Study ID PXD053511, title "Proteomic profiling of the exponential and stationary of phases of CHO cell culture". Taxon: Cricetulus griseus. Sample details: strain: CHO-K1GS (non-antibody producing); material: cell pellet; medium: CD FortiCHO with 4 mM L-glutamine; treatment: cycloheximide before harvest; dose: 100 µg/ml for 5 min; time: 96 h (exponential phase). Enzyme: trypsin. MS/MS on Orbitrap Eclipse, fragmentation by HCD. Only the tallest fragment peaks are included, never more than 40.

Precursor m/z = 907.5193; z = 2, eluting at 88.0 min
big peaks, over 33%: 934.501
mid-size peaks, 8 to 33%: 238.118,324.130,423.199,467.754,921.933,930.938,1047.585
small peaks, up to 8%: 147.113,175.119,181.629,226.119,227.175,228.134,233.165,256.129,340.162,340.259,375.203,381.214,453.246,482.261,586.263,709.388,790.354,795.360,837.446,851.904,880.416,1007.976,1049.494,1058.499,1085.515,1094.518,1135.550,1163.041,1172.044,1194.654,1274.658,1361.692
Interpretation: ILLLSGETELSPTATLR
Confidence: 0.90
Modified residues: none
Chemical formula: C80H140N20O27
Precursor error: +2.4 ppm
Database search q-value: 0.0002
Protein match: NFATC2-interacting protein (Nfatc2ip, G3I7M7)
Position in protein: 300-316
Neutral mass: 1813.024 Da
Residues whose order the peaks leave open: G6-L16
Peak assignments: y1+ = 175.119 | b2+ = 227.175 | b3+ = 340.259 | y12+ = 1274.658 | y13+ = 1361.692
Probably mixed in: EGHVYGFGLSNYHQLGTPGTASC(+57.02)FIPQNLTSFK (4+, m/z 907.69): y1+ = 147.113 | b3+ = 324.130 | y3+ = 381.214 | b4+ = 423.199 | y4+ = 482.261 | b5+ = 586.263 | y6+ = 709.388 | b7+ = 790.354 | y7+ = 837.446 | y8+ = 934.501 | y9+ = 1047.585 | y10+ = 1194.654